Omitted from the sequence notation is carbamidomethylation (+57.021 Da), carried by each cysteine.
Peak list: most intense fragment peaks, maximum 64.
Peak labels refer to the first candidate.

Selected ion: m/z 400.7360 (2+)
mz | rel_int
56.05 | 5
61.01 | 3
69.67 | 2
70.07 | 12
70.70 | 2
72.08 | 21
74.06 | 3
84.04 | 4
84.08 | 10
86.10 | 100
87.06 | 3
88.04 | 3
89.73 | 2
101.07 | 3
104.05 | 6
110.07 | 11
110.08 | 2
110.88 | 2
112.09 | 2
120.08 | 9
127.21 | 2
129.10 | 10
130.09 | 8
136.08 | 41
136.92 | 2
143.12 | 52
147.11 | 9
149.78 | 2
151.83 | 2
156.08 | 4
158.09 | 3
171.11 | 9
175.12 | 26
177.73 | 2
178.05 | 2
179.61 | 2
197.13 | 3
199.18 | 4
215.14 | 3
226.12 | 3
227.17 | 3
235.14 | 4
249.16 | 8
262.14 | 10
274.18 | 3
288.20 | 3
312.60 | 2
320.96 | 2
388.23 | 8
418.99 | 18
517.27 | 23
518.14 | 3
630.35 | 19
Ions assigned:
72.08 imm. V
84.04 imm. E-H2O
86.10 imm. L/I
87.06 imm. N
112.09 imm. R-NH3
143.12 a2
158.09 y1-NH3
171.11 b2
175.12 y1
199.18 LL-CO internal
227.17 LL internal
274.18 y2
388.23 y3
517.27 y4
630.35 y5
Suggested sequence: GLLENVR - 0.98
Monoisotopic mass: 799.4552 Da
Error: +2.8 ppm
Intensity explained: 56%
Bonds covered: 5 of 6
Precursor neutral mass: 799.457 Da
Order not shown by the fragments: G1-L2

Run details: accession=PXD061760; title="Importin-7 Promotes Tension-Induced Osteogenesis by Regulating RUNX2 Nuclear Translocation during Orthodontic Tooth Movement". Taxon: Rattus norvegicus. The sample: material: bone marrow mesenchymal stem cells (lysate); pull-down: IgG control; extract: immunoprecipitate. The digesting enzyme was trypsin. The instrument used was Q Exactive. Fragment m/z values are singly charged equivalents where a charge could be assigned, and as recorded otherwise.